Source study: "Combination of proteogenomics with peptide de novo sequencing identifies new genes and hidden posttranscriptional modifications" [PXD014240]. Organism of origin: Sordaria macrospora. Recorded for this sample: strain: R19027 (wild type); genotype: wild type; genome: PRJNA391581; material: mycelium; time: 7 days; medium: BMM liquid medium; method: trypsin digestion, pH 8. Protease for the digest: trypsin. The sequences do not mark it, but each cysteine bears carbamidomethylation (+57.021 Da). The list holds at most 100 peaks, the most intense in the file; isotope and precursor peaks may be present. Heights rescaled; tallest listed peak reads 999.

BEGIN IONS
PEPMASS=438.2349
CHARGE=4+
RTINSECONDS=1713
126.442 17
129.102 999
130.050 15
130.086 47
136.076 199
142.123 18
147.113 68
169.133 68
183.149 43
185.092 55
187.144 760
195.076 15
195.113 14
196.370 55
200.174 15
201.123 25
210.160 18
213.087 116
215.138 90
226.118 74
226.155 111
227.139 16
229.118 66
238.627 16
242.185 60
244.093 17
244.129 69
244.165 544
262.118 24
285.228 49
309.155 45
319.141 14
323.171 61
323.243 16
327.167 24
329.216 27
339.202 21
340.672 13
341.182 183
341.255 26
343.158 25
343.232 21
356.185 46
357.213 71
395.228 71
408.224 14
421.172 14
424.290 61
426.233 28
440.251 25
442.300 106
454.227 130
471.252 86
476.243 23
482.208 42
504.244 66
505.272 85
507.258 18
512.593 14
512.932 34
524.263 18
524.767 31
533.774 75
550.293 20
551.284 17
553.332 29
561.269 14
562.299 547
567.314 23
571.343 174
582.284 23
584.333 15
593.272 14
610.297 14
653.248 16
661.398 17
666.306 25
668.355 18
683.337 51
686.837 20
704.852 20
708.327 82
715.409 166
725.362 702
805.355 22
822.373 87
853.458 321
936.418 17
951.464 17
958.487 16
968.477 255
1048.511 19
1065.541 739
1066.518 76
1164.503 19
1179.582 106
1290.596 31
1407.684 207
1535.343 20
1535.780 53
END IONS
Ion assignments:
mz,ion
147.113,y1 +K
244.165,y2 +P
505.272,y4 +FN
562.299,y5 +G
725.362,y6 +Y
853.458,y7 +K
968.477,y8 +D
1065.541,y9 +P
1179.582,y10 +N
1407.684,y12 +VE
1535.780,y13 +K
512.593,y13^3+
550.293,y14^3+ +L
215.138,b2 +TL
343.232,b3 +K
442.300,b4 +V
571.343,b5 +E
129.102,y1-H2O
130.086,y1-NH3
226.155,y2-H2O
227.139,y2-NH3
341.182,y3-NH3
708.327,y6-NH3
951.464,y8-NH3
1048.511,y9-NH3
524.263,y9-H2O^2+
524.767,y9-NH3^2+
1290.596,y11-H2O
424.290,b4-H2O
553.332,b5-H2O
668.355,b6-NH3
187.144,a2
185.092,internal PD-CO
201.123,internal VE-CO
213.087,internal PD
229.118,internal VE
242.185,internal LK
244.093,internal EN
244.129,internal DK
262.118,internal FN
319.141,internal GFN
339.202,internal KVE-H2O
341.255,internal LKV
343.158,internal VEN
357.213,internal KVE
471.252,internal KVEN
504.244,internal PDKY
561.269,internal PDKYG
136.076,imm Y
Assignment: TLKVENPDKYGFNPK
Est. probability: 0.99
Elemental formula: C80H124N20O24
Error: +0.4 ppm
Explained intensity: 80%
Bonds covered: 13 of 14
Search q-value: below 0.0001
Protein's organism: Sordaria macrospora
Residues whose order the peaks leave open: F12-N13